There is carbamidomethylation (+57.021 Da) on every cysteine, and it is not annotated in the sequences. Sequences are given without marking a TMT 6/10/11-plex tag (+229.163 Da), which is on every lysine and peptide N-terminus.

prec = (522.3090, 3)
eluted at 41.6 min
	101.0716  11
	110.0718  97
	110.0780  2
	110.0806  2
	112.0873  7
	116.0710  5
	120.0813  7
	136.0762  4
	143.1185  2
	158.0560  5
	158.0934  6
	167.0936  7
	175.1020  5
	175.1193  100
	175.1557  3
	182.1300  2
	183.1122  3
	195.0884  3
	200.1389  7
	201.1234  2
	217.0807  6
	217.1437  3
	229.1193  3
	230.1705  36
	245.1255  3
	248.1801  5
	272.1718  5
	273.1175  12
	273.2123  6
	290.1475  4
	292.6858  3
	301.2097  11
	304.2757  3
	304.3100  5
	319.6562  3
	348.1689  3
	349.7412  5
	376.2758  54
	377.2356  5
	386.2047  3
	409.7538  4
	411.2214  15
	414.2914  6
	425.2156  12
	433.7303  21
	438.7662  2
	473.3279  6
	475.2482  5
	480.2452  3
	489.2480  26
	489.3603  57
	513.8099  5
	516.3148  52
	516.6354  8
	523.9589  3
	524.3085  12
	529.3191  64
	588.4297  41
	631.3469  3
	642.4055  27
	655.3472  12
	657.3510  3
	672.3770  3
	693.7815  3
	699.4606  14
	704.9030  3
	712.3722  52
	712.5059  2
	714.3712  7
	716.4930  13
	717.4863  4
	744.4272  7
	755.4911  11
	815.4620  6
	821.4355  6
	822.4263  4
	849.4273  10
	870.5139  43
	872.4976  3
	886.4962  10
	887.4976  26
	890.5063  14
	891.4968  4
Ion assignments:
  101.0716 immonium Q
  110.0718 immonium H
  120.0813 immonium F
  230.1705 cleaved tag
  376.2758 y1
  377.2356 b1
  425.2156 b5^2+
  480.2452 b6-18^2+
  489.2480 b6^2+
  489.3603 y2
  516.6354 prec-17^3+
  524.3085 b2
  588.4297 y3
  655.3472 b3
  699.4606 y4-17
  712.3722 b4
  716.4930 y4
  821.4355 a5
  849.4273 b5
Putative peptide: FFMGHQVLK
Probability: 99%
Formula: C69[13C]8H119N15[15N]2O15S; Calculated mass: 1563.9001 Da; Matched intensity: 44%; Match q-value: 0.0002; Order taken from the database: none

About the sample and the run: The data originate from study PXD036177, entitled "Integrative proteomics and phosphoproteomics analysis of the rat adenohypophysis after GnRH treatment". Sample: Rattus norvegicus. Sample details: material: adenohypophysis; multiplexed conditions: negative control and GnRH (gonadorelin) treated. Protease: trypsin. The instrument in this experiment was Q Exactive HF; ions were fragmented by HCD.